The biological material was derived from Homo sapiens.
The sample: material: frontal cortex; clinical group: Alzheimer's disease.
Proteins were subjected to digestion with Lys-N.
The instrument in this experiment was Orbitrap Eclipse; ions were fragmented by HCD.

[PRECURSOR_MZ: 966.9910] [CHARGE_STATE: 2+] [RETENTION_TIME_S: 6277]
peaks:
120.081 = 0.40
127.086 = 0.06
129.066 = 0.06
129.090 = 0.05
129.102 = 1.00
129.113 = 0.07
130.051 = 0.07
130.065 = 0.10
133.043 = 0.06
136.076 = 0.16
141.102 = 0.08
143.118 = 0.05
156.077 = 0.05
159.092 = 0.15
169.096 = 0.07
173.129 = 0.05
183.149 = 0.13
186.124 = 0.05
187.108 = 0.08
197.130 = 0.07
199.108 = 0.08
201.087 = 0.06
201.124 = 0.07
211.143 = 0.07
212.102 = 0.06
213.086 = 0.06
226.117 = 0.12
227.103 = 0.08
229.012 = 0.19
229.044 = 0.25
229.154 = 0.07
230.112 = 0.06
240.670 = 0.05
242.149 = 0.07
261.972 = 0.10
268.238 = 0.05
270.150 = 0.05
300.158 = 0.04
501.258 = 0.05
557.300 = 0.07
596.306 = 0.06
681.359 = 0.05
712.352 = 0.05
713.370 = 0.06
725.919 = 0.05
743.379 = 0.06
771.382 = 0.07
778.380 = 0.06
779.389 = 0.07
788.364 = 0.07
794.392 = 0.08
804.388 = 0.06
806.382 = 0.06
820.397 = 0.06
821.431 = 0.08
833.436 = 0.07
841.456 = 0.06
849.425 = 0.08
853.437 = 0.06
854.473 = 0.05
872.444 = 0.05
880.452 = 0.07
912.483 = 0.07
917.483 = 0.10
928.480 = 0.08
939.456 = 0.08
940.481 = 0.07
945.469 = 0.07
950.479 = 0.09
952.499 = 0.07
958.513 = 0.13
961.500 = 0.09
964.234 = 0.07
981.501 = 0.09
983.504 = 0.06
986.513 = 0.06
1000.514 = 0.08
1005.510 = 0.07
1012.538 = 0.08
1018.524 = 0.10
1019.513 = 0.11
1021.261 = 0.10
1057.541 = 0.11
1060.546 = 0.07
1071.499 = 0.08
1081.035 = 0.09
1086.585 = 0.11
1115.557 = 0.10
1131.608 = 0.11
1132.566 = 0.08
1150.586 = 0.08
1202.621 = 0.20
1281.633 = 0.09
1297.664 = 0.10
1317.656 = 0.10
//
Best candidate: KFLDGNELTLADC[Carbamidomethyl]NLLP
Certainty: highly likely, 90%
Elemental formula: C85H137N21O28S
Precursor error: +0.6 ppm
Bonds covered: 7 of 16
Taxon: Homo sapiens
Observed mass: 1931.967 Da
Stretches of unproven order: K1-E7, C13-L15, L16-P17
Fragment matches: 120.081 imm(F); 1202.621 b(11); 1131.608 b(10); 1317.656 b(12); 1018.524 b(9); 917.483 b(8); 1000.514 b(9)-H2O; 557.300 b(10)-H2O²⁺; 229.154 y(2); 211.143 y(2)-H2O; 133.043 imm(C(cam)); 804.388 b(7); 501.258 b(9)-NH3²⁺